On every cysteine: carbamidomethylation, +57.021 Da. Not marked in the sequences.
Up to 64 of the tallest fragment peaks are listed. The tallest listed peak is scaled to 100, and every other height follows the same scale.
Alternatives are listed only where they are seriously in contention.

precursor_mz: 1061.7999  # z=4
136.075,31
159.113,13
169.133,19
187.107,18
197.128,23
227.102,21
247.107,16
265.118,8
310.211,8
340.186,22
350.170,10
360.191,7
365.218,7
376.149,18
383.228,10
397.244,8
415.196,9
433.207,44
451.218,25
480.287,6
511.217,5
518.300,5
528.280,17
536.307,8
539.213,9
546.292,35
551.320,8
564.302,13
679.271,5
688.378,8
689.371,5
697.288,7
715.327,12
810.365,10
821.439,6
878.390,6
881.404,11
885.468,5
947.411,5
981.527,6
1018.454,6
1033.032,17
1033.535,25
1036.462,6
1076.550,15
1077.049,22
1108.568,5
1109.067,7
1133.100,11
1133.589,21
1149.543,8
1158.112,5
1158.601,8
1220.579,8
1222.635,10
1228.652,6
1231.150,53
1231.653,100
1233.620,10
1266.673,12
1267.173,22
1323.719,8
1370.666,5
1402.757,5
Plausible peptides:
1) SVYTLPELPYDYSALAPVISPEIIELHHDK(fo)HHAAYVK 40%
Matched peaks:
480.287	y4
551.320	y5
688.378	y6
981.527	y8
1233.620	y10
1370.666	y11
1033.032	y17(2+)
1076.550	y18(2+)
1133.100	y19(2+)
1231.150	y21(2+)
1266.673	y22(2+)
187.107	b2
350.170	b3
451.218	b4
564.302	b5
1222.635	y21-NH3(2+)
433.207	b4-H2O
546.292	b5-H2O
885.468	b8-H2O
159.113	a2
536.307	a5
310.211	int(PVI)
340.186	int(LPE)
376.149	int(PYD)
397.244	int(PVIS)
539.213	int(PYDY)
715.327	int(PELPYD)
136.075	immonium Y
1033.535	y17(2+) M+1
1077.049	y18(2+) M+1
1231.653	y21(2+) M+1
1267.173	y22(2+) M+1

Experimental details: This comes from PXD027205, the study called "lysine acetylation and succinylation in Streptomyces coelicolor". This one is from Streptomyces coelicolor. Recorded for this sample: strain: M145; material: mycelium cells; medium: TSB with 50 mM glucose; time: log phase, 2 days. Proteolysis: trypsin. The peptide ions were fragmented by HCD; the mass spectrometer was Q Exactive HF-X.